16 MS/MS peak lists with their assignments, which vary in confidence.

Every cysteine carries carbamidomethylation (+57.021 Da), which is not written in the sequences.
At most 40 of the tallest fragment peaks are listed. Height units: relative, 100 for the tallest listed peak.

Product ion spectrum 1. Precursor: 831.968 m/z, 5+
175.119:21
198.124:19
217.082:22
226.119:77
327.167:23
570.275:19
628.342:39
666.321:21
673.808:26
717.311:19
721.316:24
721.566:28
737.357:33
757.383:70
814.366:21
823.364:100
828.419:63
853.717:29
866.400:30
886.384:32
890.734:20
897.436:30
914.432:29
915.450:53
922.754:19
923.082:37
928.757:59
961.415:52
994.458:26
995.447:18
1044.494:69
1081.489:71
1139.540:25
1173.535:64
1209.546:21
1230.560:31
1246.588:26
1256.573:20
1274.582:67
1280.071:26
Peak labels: y(1)+ (175.119) | b(2)+ (217.082) | y(3)++ (226.119) | internal-TPQ (327.167) | b(6)+ (628.342) | y(5)+ (666.321) | y(11)++ (673.808) | y(6)+ (737.357) | b(7)+ (757.383) | y(14)-H2O++ (814.366) | y(14)++ (823.364) | b(8)+ (828.419) | y(7)+ (866.400) | y(24)+++ (886.384) | b(9)-H2O+ (897.436) | b(9)+ (915.450) | y(26)+++ (961.415) | y(8)+ (994.458) | y(8)+ 13C (995.447) | b(10)+ (1044.494) | y(9)+ (1081.489) | b(11)+ (1173.535) | y(10)+ (1209.546) | a(12)+ (1246.588) | b(12)-H2O+ (1256.573) | b(12)+ (1274.582) | y(24)-H3PO4++ (1280.071)
Rank 1: TDRVGVEASEETPQTS[+79.9663]SSSARPGTPSDHQSQEASQFER [long shot, 20%]; or TDRVGVEASEETPQTSS[+79.9663]SSARPGTPSDHQSQEASQFER [long shot, 20%]; or TDRVGVEASEETPQTSSS[+79.9663]SARPGTPSDHQSQEASQFER [long shot, 15%]; or TDRVGVEASEETPQTSSSS[+79.9663]ARPGTPSDHQSQEASQFER [long shot, 15%]
These differ only in where the modification sits.

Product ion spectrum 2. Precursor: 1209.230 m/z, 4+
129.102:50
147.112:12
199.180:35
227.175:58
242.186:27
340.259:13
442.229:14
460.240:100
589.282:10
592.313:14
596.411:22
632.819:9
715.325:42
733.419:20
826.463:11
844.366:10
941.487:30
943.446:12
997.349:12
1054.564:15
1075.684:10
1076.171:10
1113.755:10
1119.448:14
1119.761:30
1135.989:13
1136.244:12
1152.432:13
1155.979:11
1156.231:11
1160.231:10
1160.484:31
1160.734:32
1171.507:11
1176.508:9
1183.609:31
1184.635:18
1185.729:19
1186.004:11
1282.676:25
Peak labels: none made
Rank 1: no reliable match

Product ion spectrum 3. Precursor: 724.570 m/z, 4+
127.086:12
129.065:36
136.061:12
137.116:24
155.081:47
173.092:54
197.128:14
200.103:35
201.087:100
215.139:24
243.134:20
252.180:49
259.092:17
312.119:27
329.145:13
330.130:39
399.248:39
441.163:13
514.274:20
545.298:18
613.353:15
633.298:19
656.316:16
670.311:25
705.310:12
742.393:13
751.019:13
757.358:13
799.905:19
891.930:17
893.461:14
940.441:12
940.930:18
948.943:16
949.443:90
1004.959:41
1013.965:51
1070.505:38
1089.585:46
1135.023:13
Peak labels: b(2)+ (129.065) | y(1)-H2O+ (137.116) | internal-AE-CO (173.092) | internal-PV (197.128) | b(3)+ (200.103) | internal-AE (201.087) | internal-EL-CO (215.139) | internal-EL (243.134) | y(2)+ (252.180) | internal-EE (259.092) | internal-AEE-H2O (312.119) | b(4)+ (329.145) | internal-AEE (330.130) | y(3)+ (399.248) | y(4)+ (514.274) | y(9)++ (545.298) | y(10)++ (613.353) | y(12)++ (742.393) | y(6)+ (757.358) | y(13)++ (799.905) | y(15)-H3PO4++ (891.930) | y(7)+ (893.461) | y(16)-H3PO4++ (949.443) | y(17)-H3PO4++ (1013.965) | y(18)-H3PO4++ (1070.505) | y(9)+ (1089.585) | y(19)-H3PO4++ (1135.023)
Rank 1: GAAEEAELEDS[+79.9663]DDEEK[+8.0142]PVK[+8.0142]QDDFPK[+8.0142] [near certain, 99%]
Modifications: phosphorylation on S11, a heavy SILAC label on K16, a heavy SILAC label on K19 and a heavy SILAC label on K25

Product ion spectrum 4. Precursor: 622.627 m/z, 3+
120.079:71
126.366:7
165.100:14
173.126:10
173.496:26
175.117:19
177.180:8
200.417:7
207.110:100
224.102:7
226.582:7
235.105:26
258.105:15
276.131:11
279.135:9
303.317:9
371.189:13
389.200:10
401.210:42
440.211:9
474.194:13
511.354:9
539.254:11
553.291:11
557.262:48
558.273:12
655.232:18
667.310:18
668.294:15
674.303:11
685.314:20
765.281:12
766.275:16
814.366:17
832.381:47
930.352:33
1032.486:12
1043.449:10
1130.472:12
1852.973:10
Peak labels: immonium F (120.079) | y(1)+ (175.117) | a(2)+ (207.110) | b(2)+ (235.105) | internal-FQ (276.131) | y(5)-H3PO4++ (279.135) | internal-SSTL (389.200) | y(3)+ (401.210) | y(5)-H3PO4+ (557.262) | y(5)-H3PO4+ 13C (558.273) | y(5)+ (655.232) | y(6)-H3PO4+ (685.314) | y(6)-H2O+ (765.281) | y(6)-NH3+ (766.275) | y(7)-H3PO4+ (832.381) | y(7)+ (930.352) | y(9)-H3PO4+ (1032.486) | y(8)+ (1043.449) | y(9)+ (1130.472)
Rank 1: SFSSTLLSIFQSS[+79.9663]PER [very likely, 90%]
Modifications: phosphorylation on S13

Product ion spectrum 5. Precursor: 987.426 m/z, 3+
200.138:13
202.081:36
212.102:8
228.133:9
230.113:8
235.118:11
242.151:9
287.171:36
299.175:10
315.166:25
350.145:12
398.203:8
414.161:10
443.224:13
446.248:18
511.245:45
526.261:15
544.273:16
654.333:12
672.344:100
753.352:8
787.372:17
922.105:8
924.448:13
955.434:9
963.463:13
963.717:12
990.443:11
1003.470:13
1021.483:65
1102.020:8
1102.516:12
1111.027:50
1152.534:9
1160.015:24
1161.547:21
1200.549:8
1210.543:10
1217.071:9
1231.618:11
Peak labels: none made
Rank 1: not identified

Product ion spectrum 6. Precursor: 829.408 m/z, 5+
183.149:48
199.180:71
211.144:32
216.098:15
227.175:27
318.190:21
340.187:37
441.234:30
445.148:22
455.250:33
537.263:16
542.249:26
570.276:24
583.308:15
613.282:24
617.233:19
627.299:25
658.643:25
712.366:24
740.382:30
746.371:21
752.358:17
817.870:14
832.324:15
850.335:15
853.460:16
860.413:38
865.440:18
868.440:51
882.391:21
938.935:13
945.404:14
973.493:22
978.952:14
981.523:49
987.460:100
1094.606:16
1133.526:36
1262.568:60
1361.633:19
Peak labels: none made
Rank 1: unassigned

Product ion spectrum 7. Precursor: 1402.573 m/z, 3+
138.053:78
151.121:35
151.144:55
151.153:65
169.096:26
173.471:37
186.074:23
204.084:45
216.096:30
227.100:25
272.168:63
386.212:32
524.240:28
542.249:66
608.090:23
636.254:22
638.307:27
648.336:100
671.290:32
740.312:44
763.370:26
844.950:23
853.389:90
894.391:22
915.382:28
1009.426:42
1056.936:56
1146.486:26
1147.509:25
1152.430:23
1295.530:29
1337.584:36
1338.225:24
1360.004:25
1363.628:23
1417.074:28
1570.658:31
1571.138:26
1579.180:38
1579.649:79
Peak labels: none made
Rank 1: no peptide assigned

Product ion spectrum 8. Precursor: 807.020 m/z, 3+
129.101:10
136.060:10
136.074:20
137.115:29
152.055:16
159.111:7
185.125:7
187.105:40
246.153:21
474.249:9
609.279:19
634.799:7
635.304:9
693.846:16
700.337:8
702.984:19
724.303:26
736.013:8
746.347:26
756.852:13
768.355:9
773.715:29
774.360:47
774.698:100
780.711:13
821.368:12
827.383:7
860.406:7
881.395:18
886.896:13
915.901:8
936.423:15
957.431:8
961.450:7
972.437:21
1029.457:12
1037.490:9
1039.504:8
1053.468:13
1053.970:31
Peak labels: immonium Y (136.074) | y(1)+ (185.125) | a(2)+ (187.105) | y(5)+ (609.279) | y(6)+ (724.303) | y(7)+ (860.406) | y(15)++ (881.395) | y(16)-H3PO4++ (915.901) | y(8)+ (961.450) | y(17)-H3PO4++ (972.437) | b(9)-H3PO4+ (1053.468) | y(18)-H3PO4++ (1053.970)
Rank 1: DVYLS[+79.9663]PR[+10.0083]DDGYSTK[+8.0142]DSYSSR[+10.0083] [near certain, 99%]
Modifications: phosphorylation on S5, a heavy SILAC label on R7, a heavy SILAC label on K14 and a heavy SILAC label on R20

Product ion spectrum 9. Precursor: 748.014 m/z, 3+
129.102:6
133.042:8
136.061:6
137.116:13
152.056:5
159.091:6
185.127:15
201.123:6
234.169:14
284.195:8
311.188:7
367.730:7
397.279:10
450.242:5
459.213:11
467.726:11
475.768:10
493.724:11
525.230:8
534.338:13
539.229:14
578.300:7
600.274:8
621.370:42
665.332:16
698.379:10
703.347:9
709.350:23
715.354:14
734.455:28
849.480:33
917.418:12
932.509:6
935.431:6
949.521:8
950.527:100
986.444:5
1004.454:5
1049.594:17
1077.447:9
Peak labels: immonium C(cam) (133.042) | y(1)+ (185.127) | internal-VT (201.123) | b(2)+ (234.169) | y(2)+ (284.195) | y(5)++ (311.188) | y(6)++ (367.730) | y(3)+ (397.279) | b(4)+ (450.242) | y(8)++ (475.768) | y(4)+ (534.338) | b(6)+ (578.300) | y(5)+ (621.370) | b(7)+ (665.332) | precursor-H3PO4+++ (715.354) | y(6)+ (734.455) | y(7)+ (849.480) | y(8)-H2O+ (932.509) | b(10)-H3PO4+ (935.431) | y(8)+ (950.527) | y(9)+ (1049.594)
Rank 1: K[+8.0142]PTDGASSS[+79.9663]NCVTDISHLVR[+10.0083] [toss-up, 45%]; or K[+8.0142]PTDGASS[+79.9663]SNCVTDISHLVR[+10.0083] [toss-up, 45%]; or K[+8.0142]PTDGAS[+79.9663]SSNCVTDISHLVR[+10.0083] [long shot, 10%]
These differ only in where the modification sits.

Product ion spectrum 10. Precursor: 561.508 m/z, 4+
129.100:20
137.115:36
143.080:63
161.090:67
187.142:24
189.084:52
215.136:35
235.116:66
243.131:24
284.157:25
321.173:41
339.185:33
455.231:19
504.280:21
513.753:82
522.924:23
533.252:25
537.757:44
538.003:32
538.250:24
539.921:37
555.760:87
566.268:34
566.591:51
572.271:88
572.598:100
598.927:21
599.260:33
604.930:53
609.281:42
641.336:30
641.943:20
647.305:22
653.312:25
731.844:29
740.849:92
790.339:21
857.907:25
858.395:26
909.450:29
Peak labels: none made
Rank 1: no confident match

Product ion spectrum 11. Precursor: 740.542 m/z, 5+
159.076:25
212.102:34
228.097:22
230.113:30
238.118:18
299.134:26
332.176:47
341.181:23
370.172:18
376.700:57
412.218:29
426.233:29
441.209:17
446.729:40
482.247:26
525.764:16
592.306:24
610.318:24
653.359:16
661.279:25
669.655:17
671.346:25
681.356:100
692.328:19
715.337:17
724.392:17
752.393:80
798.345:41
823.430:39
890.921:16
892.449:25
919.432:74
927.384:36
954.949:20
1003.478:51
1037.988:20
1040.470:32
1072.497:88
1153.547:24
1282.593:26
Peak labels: none made
Rank 1: unidentified

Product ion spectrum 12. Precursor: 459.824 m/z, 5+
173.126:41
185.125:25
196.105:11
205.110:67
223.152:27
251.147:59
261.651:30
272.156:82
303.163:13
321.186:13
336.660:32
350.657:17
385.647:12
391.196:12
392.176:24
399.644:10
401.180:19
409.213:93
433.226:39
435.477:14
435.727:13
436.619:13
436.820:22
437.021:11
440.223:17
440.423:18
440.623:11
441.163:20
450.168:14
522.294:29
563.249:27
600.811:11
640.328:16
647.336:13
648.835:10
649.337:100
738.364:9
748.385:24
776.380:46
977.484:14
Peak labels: y(1)+ (185.125) | y(3)-H2O++ (196.105) | y(3)++ (205.110) | a(2)+ (223.152) | b(2)+ (251.147) | y(4)++ (261.651) | y(2)+ (272.156) | internal-PGR[+10.0083] (321.186) | b(6)-H3PO4++ (350.657) | y(3)-H2O+ (391.196) | b(6)++ (399.644) | b(7)-H3PO4++ (401.180) | y(3)+ (409.213) | y(12)+++ (433.226) | precursor-H3PO4^5 (440.223) | precursor-H3PO4^5 13C (440.423) | precursor-H3PO4^5 13C2 (440.623) | b(7)-H2O++ (441.163) | b(7)++ (450.168) | y(4)+ (522.294) | b(5)-H3PO4+ (563.249) | y(11)++ (600.811) | y(12)-H2O++ (640.328) | y(12)++ (649.337) | y(6)+ (738.364) | y(9)+ (977.484)
Rank 1: HLS[+79.9663]QDHTVPGR[+10.0083]PAASELHSR[+10.0083] [near certain, 99%]
Modifications: phosphorylation on S3, a heavy SILAC label on R11 and a heavy SILAC label on R20

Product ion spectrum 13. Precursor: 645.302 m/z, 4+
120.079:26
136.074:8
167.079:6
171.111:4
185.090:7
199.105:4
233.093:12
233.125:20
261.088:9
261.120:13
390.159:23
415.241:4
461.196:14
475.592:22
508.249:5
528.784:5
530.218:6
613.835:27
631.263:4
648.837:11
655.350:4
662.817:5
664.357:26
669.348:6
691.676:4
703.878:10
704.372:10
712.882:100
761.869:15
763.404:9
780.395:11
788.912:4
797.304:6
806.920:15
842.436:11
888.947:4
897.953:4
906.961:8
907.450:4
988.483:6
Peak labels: immonium F (120.079) | immonium Y (136.074) | internal-GI (171.111) | internal-TP (199.105) | a(2)+ (233.093) | internal-PY-CO (233.125) | b(2)+ (261.088) | internal-PY (261.120) | internal-PYE (390.159) | y(6)++ (415.241) | internal-PYEA (461.196) | y(13)+++ (508.249) | y(9)-H3PO4++ (528.784) | y(11)-H3PO4++ (613.835) | y(11)++ (662.817) | y(12)-H3PO4++ (664.357) | y(13)-H3PO4++ (712.882) | y(13)++ (761.869) | y(14)-H3PO4++ (763.404) | b(6)+ (797.304) | y(15)-H3PO4++ (806.920) | y(16)-H3PO4++ (842.436) | y(17)-H3PO4++ (906.961) | y(17)-H3PO4++ 13C (907.450) | y(18)-H3PO4++ (988.483)
Rank 1: EMFPYEASTPTGIS[+79.9663]ASCRRPIK [likely, 65%]; or EMFPYEASTPTGISAS[+79.9663]CRRPIK [long shot, 35%]
These differ only in where the modification sits.

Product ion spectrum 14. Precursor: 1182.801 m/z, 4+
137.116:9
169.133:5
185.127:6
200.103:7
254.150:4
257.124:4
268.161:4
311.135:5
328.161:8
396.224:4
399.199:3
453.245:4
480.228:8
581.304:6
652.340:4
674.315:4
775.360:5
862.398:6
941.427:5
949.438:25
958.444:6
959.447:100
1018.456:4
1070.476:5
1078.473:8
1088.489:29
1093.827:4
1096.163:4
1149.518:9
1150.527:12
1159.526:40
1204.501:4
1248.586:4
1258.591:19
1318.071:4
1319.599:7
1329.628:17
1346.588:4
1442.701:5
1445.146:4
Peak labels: none made
Rank 1: unassigned

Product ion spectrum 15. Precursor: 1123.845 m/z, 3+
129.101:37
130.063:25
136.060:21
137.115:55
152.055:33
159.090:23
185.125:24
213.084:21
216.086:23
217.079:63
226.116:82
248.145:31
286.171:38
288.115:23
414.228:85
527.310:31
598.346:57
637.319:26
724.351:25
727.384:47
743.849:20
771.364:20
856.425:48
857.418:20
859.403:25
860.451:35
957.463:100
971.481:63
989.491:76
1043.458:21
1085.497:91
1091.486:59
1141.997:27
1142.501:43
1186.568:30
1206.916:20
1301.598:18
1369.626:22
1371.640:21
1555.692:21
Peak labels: immonium W (159.090) | y(1)+ (185.125) | internal-ES (217.079) | b(2)-H2O+ (248.145) | y(2)+ (286.171) | y(3)+ (414.228) | y(4)+ (527.310) | y(5)+ (598.346) | b(5)+ (637.319) | b(6)+ (724.351) | y(6)+ (727.384) | b(13)++ (743.849) | y(7)+ (856.425) | y(7)+ 13C (857.418) | b(7)+ (860.451) | y(8)+ (957.463) | b(8)-H2O+ (971.481) | b(8)+ (989.491) | b(18)-H3PO4++ (1043.458) | y(20)-H3PO4++ (1141.997) | y(20)-H3PO4++ 13C (1142.501) | y(10)+ (1186.568) | y(12)-H3PO4+ (1369.626) | y(13)-H3PO4+ (1555.692)
Rank 1: K[+8.0142]EIEESK[+8.0142]EPGVEDTEWS[+79.9663]NTQTEEAIQTR[+10.0083] [very likely, 95%]
Modifications: a heavy SILAC label on K1, a heavy SILAC label on K7, phosphorylation on S17 and a heavy SILAC label on R28

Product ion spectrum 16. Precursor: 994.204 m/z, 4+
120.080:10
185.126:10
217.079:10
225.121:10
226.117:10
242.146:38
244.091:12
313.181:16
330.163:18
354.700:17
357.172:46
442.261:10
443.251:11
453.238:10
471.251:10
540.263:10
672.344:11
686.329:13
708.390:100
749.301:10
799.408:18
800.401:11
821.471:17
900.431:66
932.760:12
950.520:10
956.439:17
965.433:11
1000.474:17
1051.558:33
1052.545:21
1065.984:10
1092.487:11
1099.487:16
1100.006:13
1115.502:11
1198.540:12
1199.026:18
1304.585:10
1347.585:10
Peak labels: none made
Rank 1: unidentified

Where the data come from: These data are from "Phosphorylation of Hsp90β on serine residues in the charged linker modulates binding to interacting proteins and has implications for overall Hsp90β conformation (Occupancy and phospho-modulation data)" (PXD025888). Organism: Homo sapiens. The peptides were measured on Orbitrap Fusion.